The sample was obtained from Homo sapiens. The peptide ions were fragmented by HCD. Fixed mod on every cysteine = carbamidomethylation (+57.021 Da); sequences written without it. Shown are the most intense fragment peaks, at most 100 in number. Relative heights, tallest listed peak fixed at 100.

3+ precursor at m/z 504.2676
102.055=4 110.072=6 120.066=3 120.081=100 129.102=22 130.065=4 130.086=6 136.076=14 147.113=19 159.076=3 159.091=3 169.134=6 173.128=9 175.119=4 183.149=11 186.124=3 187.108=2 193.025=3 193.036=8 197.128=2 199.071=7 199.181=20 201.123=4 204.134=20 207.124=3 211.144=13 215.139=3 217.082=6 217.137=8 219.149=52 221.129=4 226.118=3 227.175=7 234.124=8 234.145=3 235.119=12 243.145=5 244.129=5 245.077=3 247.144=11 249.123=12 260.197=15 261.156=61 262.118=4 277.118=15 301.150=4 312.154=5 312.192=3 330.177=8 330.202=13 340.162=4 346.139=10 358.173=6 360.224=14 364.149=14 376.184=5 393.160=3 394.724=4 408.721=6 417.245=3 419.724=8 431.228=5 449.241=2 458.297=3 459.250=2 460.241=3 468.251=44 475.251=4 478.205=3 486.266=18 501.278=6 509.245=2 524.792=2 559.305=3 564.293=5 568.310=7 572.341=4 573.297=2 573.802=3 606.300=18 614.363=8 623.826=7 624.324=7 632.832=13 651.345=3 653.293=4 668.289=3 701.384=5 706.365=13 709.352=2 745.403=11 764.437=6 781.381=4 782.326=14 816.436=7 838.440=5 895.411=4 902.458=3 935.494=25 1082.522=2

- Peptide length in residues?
  It contains 13 residues.

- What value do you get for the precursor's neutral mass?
  Take the m/z, subtract 1.00728, multiply what remains by 3, and you get 1509.781 Da.

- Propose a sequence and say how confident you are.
  1) VFQ(+0.98)SLPHENKPLT 99%

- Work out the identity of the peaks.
  immonium F: 120.081
a2+: 219.149
y8++: 468.251
y8+: 935.494
int. PHENK: 606.300
int. FQ(+0.98)S: 364.149
y12++: 706.365
y11++: 632.832
y3+: 330.202
b2+: 247.144
int. FQ(+0.98)S-H2O: 346.139
y7++: 419.724
y11-H2O++ M+1: 624.324
y11-H2O++: 623.826
y10++: 568.310
immonium H: 110.072
b3-H2O+: 358.173
y7+: 838.440
y6+: 701.384
b3+: 376.184
y1-H2O+: 102.055
y5+: 572.341
y1+: 120.066
y2-H2O+: 215.139
int. PHEN: 478.205
y4+: 458.297
y3-H2O+: 312.192
y10-H2O++: 559.305
int. HENK: 509.245
y9++: 524.792
y8-H2O++: 459.250

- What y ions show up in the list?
  y1, y3, y4, y5, y6, y7, y8, y9, y10, y11 and y12.

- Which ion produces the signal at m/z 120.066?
  m/z 120.066 is due to y1+, that is, the last residue (T), charge 1+.

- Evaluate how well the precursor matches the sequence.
  With a calculated m/z of 504.2682, the error comes to -1.2 ppm.